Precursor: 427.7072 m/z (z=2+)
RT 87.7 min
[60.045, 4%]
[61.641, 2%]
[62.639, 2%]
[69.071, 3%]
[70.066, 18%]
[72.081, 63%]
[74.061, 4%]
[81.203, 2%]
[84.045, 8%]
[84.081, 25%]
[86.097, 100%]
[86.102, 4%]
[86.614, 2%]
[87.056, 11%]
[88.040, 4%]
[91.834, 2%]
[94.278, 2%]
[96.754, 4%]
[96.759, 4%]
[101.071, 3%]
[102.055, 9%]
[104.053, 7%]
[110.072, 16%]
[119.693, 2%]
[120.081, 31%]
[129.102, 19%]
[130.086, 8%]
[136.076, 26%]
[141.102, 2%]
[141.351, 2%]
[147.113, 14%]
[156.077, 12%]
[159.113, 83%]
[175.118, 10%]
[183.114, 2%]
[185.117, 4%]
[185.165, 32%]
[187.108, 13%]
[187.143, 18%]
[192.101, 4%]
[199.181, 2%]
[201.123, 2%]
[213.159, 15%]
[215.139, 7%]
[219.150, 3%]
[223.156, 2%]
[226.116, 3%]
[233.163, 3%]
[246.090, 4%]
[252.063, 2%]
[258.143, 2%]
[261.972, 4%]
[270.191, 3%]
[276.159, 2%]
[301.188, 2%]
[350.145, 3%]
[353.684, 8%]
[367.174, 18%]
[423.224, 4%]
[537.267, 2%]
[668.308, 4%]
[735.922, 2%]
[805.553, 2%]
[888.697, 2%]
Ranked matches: {"SVMNFEK": 0.99}
PTMs: none | Share of listed intensity explained: 46% | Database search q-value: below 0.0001 | Protein: Tr-type G domain-containing protein (TRIADDRAFT_37398, B3RSP1) | Protein positions: 273-279 | Residues whose order the peaks leave open: S1-V2
Ions assigned:
a2 159.113
imm. V 72.081
imm. F 120.081
imm. K-NH3 84.081
y1-H2O 129.102
y1 147.113
b2 187.108
imm. N 87.056
imm. E 102.055
imm. E-H2O 84.045
y1-NH3 130.086
imm. M 104.053
y3 423.224
y5 668.308
a1 60.045
y2-H2O 258.143
y4 537.267
y2 276.159

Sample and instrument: The sample originates from Trichoplax sp. H2. Digestion was done with trypsin. Spectra from Q Exactive, fragmentation method HCD.